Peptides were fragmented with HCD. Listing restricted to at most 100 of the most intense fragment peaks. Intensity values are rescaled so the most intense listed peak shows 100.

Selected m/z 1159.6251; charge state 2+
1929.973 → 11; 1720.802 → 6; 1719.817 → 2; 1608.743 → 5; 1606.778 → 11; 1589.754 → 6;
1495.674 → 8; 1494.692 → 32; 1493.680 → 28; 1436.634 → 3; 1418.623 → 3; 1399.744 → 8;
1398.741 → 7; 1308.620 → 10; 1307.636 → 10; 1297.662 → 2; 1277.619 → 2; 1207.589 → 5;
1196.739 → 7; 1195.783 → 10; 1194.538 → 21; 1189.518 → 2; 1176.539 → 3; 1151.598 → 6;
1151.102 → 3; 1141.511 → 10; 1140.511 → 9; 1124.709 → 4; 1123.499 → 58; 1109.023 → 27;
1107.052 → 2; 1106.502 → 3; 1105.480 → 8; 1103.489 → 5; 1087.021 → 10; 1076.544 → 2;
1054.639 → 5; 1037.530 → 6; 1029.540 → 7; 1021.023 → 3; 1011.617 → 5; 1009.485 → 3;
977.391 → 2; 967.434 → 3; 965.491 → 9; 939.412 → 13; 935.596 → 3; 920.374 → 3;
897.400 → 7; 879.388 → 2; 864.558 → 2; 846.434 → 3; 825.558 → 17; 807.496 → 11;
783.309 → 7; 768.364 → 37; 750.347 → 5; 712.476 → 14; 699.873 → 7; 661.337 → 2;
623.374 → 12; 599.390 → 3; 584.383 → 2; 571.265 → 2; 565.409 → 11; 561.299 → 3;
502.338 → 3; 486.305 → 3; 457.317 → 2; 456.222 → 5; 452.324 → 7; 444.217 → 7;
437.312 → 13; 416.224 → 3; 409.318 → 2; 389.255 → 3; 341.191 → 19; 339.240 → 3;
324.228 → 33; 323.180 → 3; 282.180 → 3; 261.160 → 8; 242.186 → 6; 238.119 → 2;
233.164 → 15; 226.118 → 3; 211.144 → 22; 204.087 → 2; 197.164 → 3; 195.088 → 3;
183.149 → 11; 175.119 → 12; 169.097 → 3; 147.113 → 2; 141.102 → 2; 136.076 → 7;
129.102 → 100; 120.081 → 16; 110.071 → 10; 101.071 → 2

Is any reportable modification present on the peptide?
Nope.

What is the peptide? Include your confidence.
FLKPLLIGELAPEEPSQDHGK
Confidence: secure, 99%
Alternative assignments: nothing close

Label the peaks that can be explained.
y1	147.113
y3	341.191
y4	456.222
y7	768.364
y8	897.400
y10	1123.499
y11	1194.538
y12	1307.636
y14	1493.680
y15	1606.778
y18	1929.973
y18²⁺	965.491
y19²⁺	1029.540
b2	261.160
b3	389.255
b4	486.305
b5	599.390
b6	712.476
b7	825.558
b9	1011.617
b10	1124.709
y1-H2O	129.102
y3-H2O	323.180
y7-H2O	750.347
y8-H2O	879.388
y10-H2O	1105.480
y11-H2O	1176.539
y15-NH3	1589.754
y19-NH3²⁺	1021.023
b8-H2O	864.558
a2	233.164
prec-NH3²⁺	1151.102
internal-LAP	282.180
internal-PLL	324.228
internal-LKP	339.240
internal-PLLI	437.312
internal-LKPL	452.324
internal-PLLIGE	623.374
immonium Q	101.071
immonium H	110.071
immonium F	120.081
prec-NH3²⁺ 13C	1151.598
y14 13C	1494.692

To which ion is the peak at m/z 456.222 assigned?
What appears at m/z 456.222 is y4, namely the last 4 residues (DHGK), charge 1+.

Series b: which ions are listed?
b2, b3, b4, b5, b6, b7, b9 and b10.

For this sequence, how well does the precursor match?
The m/z calculates to 1159.6232, so the error is +1.7 ppm.